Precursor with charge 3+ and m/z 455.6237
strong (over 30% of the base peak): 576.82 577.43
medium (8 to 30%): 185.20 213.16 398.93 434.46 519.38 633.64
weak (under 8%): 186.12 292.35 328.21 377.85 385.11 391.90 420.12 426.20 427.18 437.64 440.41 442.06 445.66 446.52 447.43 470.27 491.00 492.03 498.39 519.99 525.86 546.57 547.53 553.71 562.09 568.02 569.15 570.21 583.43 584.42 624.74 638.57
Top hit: VLDGLAGRPLVVR
Confidence in the match: 0.99
Modifications: none | Elemental formula: C61H109N19O16 | Bonds covered: 8 of 12 | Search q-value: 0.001 | Neutral mass: 1363.849 Da
Identified fragments: 583.43 (y5); 398.93 (y7^2+); 434.46 (y8^2+); 491.00 (y9^2+); 519.38 (y10^2+); 576.82 (y11^2+); 633.64 (y12^2+); 213.16 (b2); 328.21 (b3); 498.39 (b5); 569.15 (b6); 391.90 (b8^2+); 546.57 (b11^2+); 185.20 (a2); 570.21 (b6 iso1); 584.42 (y5 iso1)

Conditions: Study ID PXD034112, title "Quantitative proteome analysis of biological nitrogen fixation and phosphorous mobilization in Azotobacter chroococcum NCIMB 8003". Experimental condition: organism: Azotobacter chroococcum; strain: NCIMB 8003; material: cells. Cleavage enzyme: trypsin. Spectra were acquired by CID fragmentation; the instrument was Orbitrap Fusion. Expect fragment mass errors of up to 0.5 m/z.